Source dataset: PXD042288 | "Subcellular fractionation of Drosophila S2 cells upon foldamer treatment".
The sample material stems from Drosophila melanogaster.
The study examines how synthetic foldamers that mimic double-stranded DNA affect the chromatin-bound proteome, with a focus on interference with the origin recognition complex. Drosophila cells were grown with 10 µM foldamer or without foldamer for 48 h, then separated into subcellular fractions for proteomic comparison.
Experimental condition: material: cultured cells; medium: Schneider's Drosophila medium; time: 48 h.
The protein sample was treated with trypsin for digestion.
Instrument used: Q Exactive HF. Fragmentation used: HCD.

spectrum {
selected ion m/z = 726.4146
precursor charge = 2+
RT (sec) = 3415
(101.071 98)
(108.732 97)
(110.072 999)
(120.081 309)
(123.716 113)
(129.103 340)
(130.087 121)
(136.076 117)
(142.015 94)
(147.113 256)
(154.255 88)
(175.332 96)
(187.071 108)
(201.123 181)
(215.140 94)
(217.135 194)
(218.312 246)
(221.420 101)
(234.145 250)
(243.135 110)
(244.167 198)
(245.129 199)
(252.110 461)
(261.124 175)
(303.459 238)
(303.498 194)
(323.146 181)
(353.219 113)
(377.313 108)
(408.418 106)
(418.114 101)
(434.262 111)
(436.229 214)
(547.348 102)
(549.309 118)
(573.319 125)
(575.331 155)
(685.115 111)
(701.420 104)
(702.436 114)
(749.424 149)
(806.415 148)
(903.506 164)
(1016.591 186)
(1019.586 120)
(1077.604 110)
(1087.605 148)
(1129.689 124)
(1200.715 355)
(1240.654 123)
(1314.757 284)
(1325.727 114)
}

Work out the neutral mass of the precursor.
Multiplying (m/z − 1.00728) by 2 gives a neutral mass of 1450.815 Da.

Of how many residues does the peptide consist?
It has 13 residues.

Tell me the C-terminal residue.
Lysine, symbol K.

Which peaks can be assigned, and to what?
147.113: y1 +K, 234.145: y2 +S, 434.262: y4 +SL, 547.348: y5 +L, 903.506: y8 +QEV, 1016.591: y9 +I, 1129.689: y10 +L, 1200.715: y11 +A, 1314.757: y12 +N, 252.110: b2 +HN, 323.146: b3 +A, 436.229: b4 +L, 549.309: b5 +I, 806.415: b7 +QE, 129.103: y1-H2O, 130.087: y1-NH3, 1087.605: b10-H2O, 201.123: int(LS), 101.071: Imm-Q, 110.072: Imm-H

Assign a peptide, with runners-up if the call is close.
HNALIQEVLSLSK
Confidence in the match: very high, 99%

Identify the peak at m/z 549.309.
m/z 549.309 is due to b5, that is, the first 5 residues (HNALI), charge 1+.

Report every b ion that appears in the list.
b2, b3, b4, b5 and b7.

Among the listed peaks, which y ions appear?
y1, y2, y4, y5, y8, y9, y10, y11 and y12.